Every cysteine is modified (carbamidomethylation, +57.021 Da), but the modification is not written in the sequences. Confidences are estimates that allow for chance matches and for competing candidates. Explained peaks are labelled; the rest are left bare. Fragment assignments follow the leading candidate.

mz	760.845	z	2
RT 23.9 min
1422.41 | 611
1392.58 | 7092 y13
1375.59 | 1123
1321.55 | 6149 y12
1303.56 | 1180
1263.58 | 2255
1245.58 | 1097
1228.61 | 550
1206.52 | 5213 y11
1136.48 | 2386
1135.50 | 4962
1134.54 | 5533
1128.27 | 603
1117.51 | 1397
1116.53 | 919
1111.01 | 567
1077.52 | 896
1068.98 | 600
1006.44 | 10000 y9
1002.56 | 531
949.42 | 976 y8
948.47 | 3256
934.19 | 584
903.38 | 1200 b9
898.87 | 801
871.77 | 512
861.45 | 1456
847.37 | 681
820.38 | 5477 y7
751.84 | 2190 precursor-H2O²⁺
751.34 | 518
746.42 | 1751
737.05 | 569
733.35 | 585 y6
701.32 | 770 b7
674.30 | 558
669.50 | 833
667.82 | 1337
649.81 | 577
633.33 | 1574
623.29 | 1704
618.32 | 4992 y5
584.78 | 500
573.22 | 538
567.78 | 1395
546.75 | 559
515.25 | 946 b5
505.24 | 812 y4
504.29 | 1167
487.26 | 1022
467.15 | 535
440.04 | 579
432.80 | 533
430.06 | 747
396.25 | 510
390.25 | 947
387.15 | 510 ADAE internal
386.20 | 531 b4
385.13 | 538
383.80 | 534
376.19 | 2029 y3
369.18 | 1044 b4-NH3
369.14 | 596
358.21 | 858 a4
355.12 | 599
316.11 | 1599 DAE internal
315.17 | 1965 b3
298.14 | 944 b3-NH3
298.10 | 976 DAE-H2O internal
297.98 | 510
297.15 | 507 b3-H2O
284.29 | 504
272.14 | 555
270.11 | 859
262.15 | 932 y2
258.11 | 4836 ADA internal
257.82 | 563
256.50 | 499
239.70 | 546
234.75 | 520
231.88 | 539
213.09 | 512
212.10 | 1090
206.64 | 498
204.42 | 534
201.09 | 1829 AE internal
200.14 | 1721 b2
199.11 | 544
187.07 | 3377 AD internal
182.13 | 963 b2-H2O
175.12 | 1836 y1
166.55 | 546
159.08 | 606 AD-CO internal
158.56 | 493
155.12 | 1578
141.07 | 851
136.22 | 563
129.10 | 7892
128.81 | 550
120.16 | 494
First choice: KADAEGESDLENSR
How sure: firm, 99%
Lower-ranked matches: -
Modifications: none | Elemental formula: C59H97N19O28 | Bond coverage: 13 of 13 | Protein: Talin-1 (TLN1, Q9Y490) | Measured neutral mass: 1519.675 Da | Residues whose order the peaks leave open: none

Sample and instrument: Sample origin: Homo sapiens. Method used for fragmentation: HCD.